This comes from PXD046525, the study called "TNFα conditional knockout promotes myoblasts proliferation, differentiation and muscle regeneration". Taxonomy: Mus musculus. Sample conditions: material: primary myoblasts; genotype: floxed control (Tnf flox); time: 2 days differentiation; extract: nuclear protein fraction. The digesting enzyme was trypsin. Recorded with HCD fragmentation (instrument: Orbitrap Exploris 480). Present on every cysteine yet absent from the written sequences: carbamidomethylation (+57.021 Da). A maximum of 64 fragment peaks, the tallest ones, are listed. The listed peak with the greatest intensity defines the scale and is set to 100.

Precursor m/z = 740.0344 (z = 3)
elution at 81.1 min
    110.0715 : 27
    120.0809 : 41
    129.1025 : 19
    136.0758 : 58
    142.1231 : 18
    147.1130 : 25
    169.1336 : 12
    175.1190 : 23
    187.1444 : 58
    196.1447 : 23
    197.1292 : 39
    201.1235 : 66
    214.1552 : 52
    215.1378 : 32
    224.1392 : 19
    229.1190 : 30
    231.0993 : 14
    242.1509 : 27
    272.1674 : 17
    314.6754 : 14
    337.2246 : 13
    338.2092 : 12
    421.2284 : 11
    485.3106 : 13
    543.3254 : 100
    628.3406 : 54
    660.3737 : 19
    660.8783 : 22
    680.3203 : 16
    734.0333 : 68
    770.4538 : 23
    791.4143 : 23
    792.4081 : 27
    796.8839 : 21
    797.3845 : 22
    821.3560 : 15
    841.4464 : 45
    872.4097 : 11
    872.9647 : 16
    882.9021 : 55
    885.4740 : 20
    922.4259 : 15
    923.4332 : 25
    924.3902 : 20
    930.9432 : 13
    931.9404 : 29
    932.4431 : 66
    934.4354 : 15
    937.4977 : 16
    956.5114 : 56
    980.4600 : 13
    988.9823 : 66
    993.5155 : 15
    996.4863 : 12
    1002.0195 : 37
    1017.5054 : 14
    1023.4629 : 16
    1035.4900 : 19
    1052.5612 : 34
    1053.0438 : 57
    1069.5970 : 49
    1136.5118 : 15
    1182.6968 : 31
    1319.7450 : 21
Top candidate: QILVGDIGDTVEDPYTSFVK plus a sodium ion in place of a proton (+21.982 Da), site not determined - 40%
Precursor neutral mass: 2217.081 Da
Fragment annotation: {"120.0809": "F immonium", "129.1025": "y1-H2O", "136.0758": "Y immonium", "147.1130": "y1", "197.1292": "y3²⁺", "214.1552": "a2", "224.1392": "b2-H2O", "242.1509": "b2", "337.2246": "b3-H2O", "338.2092": "b3-NH3", "421.2284": "y7²⁺", "734.0333": "p-H2O³⁺", "796.8839": "y14²⁺", "797.3845": "y14²⁺+i", "841.4464": "y7", "882.9021": "y16²⁺", "923.4332": "y17-H2O²⁺", "932.4431": "y17²⁺", "980.4600": "y18-NH3²⁺", "988.9823": "y18²⁺"}